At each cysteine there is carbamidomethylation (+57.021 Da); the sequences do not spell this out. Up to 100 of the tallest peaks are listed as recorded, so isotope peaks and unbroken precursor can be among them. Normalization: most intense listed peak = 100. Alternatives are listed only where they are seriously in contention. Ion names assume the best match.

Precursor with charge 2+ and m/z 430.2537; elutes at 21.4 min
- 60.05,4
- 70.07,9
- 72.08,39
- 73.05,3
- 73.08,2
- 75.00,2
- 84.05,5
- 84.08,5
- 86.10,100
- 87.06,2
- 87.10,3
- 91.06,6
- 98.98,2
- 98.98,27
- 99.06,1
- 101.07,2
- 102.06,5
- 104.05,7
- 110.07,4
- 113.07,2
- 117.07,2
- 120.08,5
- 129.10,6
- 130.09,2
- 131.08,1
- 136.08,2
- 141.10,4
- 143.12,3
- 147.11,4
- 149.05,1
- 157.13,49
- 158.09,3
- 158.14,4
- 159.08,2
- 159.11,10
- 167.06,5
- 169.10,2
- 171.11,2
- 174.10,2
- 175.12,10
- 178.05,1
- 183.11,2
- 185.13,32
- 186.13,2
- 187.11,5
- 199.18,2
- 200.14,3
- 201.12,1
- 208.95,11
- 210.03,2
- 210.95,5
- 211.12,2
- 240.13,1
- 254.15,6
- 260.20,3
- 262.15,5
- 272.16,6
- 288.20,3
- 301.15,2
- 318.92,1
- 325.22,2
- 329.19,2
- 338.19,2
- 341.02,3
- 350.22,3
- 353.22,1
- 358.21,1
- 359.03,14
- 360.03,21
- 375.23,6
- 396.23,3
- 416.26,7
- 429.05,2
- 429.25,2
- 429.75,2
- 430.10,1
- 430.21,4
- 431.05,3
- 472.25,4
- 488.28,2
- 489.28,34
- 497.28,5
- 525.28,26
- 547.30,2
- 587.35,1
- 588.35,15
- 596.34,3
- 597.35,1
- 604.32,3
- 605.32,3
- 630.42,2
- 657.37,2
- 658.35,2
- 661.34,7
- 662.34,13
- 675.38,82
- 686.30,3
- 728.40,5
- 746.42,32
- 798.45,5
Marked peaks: 175.12 (y1) | 262.15 (y2) | 375.23 (y3) | 489.28 (y4) | 588.35 (y5) | 675.38 (y6) | 338.19 (y6^2) | 746.42 (y7) | 185.13 (b2) | 272.16 (b3) | 158.09 (y1-NH3) | 358.21 (y3-NH3) | 472.25 (y4-NH3) | 657.37 (y6-H2O) | 658.35 (y6-NH3) | 329.19 (y6-H2O^2) | 728.40 (y7-H2O) | 254.15 (b3-H2O) | 353.22 (b4-H2O) | 157.13 (a2) | 131.08 (int(AS-CO)) | 159.08 (int(AS)) | 159.11 (int(SV-CO)) | 169.10 (int(SV-H2O)) | 183.11 (int(LS-H2O)) | 187.11 (int(SV)) | 201.12 (int(LS)) | 301.15 (int(SVN)) | 60.05 (Imm-S) | 72.08 (Imm-V) | 86.10 (Imm-L/I) | 87.06 (Imm-N) | 73.08 (Imm-V M+1) | 87.10 (Imm-L/I M+1) | 158.14 (a2 M+1) | 186.13 (b2 M+1)
Leading candidate: LASVNLSR, probability 99%
Monoisotopic mass: 858.4923 Da; Precursor error: +0.6 ppm; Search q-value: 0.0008; Neutral mass: 858.493 Da

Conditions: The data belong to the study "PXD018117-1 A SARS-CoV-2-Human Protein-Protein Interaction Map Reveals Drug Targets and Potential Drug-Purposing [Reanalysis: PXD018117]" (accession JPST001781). Proteins were cut into peptides with trypsin. The instrument in this experiment was Q Exactive Plus.